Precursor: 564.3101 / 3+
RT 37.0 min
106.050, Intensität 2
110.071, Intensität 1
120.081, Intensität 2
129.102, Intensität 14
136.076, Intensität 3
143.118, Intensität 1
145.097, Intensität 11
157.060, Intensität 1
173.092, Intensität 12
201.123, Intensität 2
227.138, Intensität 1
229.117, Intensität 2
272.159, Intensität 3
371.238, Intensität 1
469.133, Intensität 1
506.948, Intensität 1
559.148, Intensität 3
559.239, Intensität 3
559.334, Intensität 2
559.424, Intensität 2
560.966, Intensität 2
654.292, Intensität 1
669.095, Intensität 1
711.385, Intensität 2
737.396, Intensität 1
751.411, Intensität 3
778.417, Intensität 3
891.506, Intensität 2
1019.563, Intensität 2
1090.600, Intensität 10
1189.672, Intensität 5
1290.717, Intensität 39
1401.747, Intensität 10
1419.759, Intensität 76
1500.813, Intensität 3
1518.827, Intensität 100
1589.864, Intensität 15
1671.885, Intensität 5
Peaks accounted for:
145.097: a2
173.092: b2
201.123: int. TV
229.117: int. VE
272.159: b3
506.948: y13+++
751.411: y13-NH3++
778.417: y6
891.506: y7
1019.563: y8
1090.600: y9
1189.672: y10
1290.717: y11
1401.747: y12-H2O
1419.759: y12
1500.813: y13-H2O
1518.827: y13
1589.864: y14
Call: TAVETVAQISKRKME (confidence 99%)
Mods: none | Chemical formula: C71H127N21O24S | Calculated mass: 1689.9084 Da | Share of listed intensity explained: 86% | Measured neutral mass: 1689.908 Da

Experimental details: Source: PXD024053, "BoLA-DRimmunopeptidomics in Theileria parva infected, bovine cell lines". The sample material stems from Bos taurus. The analysis was done without digesting the sample with a protease.